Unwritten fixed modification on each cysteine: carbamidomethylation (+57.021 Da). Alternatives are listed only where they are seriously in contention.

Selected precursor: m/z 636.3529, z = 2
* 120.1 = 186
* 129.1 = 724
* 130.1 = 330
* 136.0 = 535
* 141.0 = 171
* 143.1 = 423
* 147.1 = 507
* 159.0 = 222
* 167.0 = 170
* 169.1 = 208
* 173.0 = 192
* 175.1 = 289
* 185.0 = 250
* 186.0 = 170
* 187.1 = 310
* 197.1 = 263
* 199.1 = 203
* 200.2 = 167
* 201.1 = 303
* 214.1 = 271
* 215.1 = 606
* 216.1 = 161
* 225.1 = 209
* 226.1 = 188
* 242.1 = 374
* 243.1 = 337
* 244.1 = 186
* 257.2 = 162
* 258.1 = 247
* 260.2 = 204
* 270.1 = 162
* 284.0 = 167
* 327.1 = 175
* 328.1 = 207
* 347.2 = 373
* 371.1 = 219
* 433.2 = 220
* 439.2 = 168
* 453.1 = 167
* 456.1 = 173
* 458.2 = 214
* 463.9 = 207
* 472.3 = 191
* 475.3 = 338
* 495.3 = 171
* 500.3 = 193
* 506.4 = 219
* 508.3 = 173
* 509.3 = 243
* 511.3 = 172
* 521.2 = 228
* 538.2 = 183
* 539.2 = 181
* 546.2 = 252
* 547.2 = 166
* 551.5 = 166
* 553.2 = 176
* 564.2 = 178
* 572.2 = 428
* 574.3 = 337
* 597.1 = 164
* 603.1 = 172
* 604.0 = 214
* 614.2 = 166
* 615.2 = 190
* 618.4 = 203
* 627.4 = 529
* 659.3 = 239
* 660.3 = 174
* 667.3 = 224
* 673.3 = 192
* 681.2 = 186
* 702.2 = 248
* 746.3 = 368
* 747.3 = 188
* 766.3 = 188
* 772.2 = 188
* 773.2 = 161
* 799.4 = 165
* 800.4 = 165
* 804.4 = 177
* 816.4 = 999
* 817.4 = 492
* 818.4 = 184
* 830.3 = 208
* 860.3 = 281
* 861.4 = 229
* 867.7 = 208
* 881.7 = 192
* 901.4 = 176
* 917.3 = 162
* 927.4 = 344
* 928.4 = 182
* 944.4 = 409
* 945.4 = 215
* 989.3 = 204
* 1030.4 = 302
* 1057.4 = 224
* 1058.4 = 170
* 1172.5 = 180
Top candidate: VDLQNQVQSLK
Certainty: 99%
PTMs: none; Chemical formula: C54H94N16O19; Theoretical neutral mass: 1270.6881 Da; Mass error: +2.5 ppm; Share of listed intensity explained: 35%; Bonds covered: 10 of 10; From protein: Lamin (A0A913XHC1); Position in protein: 197-207; Organism: Exaiptasia diaphana; Order not fixed by the main ion series: none
Labelled peaks: 816.4 [y_7]; 129.1 [y_1-18]; 215.1 [b_2]; 627.4 [parent-18^2]; 147.1 [y_1]; 817.4 [y_7 M+1]; 944.4 [y_8]; 242.1 [y_2-18]; 347.2 [y_3]; 475.3 [y_4]; 574.3 [y_5]; 187.1 [a_2]; 197.1 [b_2-18]; 702.2 [y_6]; 1057.4 [y_9]; 945.4 [y_8 M+1]; 458.2 [y_4-17]; 328.1 [b_3]; 260.2 [y_2]; 1172.5 [y_10]; 553.2 [b_5-17]; 456.1 [b_4]; 1058.4 [y_9 M+1]; 439.2 [b_4-17]; 799.4 [y_7-17]

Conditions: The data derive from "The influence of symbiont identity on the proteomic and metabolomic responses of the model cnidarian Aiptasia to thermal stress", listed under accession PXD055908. Sample organism: Exaiptasia diaphana. Conditions of this sample: material: host tissue fraction (symbionts removed). Peptides were produced with trypsin as the protease. Acquisition: HCD on Orbitrap Fusion Lumos. Fragment masses are of low resolution, good to about 0.5 m/z.